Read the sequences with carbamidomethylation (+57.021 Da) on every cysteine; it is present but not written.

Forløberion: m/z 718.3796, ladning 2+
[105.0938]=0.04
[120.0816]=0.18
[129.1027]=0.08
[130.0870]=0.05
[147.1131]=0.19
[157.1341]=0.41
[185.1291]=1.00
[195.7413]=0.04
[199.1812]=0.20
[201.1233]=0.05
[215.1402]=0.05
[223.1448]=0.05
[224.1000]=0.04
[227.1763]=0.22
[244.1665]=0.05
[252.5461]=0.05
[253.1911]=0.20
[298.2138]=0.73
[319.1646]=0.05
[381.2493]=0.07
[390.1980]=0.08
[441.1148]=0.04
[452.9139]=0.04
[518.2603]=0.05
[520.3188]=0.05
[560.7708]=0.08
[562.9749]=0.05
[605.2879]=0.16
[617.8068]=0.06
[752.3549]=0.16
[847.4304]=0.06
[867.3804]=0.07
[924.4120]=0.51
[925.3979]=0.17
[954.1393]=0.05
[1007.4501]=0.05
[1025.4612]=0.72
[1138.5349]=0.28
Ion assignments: y(1) at 147.1131, y(3) at 319.1646, y(4) at 390.1980, y(5) at 518.2603, y(6) at 605.2879, y(7) at 752.3549, y(8) at 867.3804, y(9) at 924.4120, y(10) at 1025.4612, y(11) at 1138.5349, b(2) at 185.1291, b(3) at 298.2138, y(1)-H2O at 129.1027, y(1)-NH3 at 130.0870, y(10)-H2O at 1007.4501, y(11)-H2O++ at 560.7708, y(12)-NH3++ at 617.8068, a(2) at 157.1341, int(LL-CO) at 199.1812, int(LT) at 215.1402, int(LL) at 227.1763, Imm-F at 120.0816
Possible peptides: {"ALLLTGDFSQAGN[Deamidated]K": "99%"}
Mods: deamidation on N13
Molecular formula: C63H102N16O22
Theoretical neutral mass: 1434.7355 Da
Precursor error: +6.4 ppm
Cleavages seen: 11 of 13
Protein match: Large ribosomal subunit protein mL46 (MRPL46, Q9H2W6)
Protein positions: 236-249
Taxon: Homo sapiens
Observed mass: 1434.745 Da
Residues whose order the peaks leave open: A1-L2, G12-N13

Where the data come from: The sample was taken from Homo sapiens. Sample details: method: Q Exactive, LC-MS/MS. Protease for the digest: trypsin. Fragmentation was carried out by HCD.